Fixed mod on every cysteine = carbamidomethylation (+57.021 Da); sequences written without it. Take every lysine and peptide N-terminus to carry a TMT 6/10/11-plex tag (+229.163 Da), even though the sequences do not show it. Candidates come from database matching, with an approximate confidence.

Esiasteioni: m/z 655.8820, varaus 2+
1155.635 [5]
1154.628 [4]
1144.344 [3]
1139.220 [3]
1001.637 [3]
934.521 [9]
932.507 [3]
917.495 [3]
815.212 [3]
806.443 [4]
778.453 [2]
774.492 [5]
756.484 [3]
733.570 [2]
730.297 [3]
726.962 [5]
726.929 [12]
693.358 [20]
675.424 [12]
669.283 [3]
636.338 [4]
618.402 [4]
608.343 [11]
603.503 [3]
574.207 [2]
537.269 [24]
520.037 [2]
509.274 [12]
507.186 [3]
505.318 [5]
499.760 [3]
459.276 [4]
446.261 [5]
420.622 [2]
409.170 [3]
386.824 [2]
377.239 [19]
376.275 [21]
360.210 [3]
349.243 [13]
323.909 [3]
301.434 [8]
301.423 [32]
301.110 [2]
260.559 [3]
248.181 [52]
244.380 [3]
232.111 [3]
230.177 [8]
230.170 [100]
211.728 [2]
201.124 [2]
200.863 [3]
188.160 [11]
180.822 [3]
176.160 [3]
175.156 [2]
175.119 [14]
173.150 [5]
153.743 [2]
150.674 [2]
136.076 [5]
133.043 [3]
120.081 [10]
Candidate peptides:
#1 FCVGLQ[Deamidated]K, very strong
Modified residues: deamidation on Q6
Elemental formula: C54[13C]8H101N11[15N]2O15S
Theoretical neutral mass: 1309.7470 Da
Error: +1.9 ppm
Explained intensity: 53%
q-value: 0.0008
Protein: Creatine kinase M-type (Ckm, P07310)
Location: 253-259
Species: Mus musculus
Residues the ladder does not order: none
Ion assignments: {"230.170": "whole tag", "537.269": "b2", "376.275": "y1", "693.358": "b4", "377.239": "b1", "349.243": "a1", "509.274": "a2", "675.424": "y4", "608.343": "a3", "120.081": "Imm-F", "934.521": "y6", "505.318": "y2", "774.492": "y5", "806.443": "b5", "618.402": "y3", "636.338": "b3", "133.043": "Imm-C(cam)", "917.495": "y6-NH3", "778.453": "a5"}

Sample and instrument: Species: Mus musculus. Experimental condition: run type: fraction series; material: hippocampus; time: 12 months of age; extract: RIPA-insoluble fraction (8 M urea, 2% SDS); tmt mix: wild type and N40K transgenic; fraction: 33. Cleaved with trypsin. Precursors were fragmented using HCD; instrument: Q Exactive HF.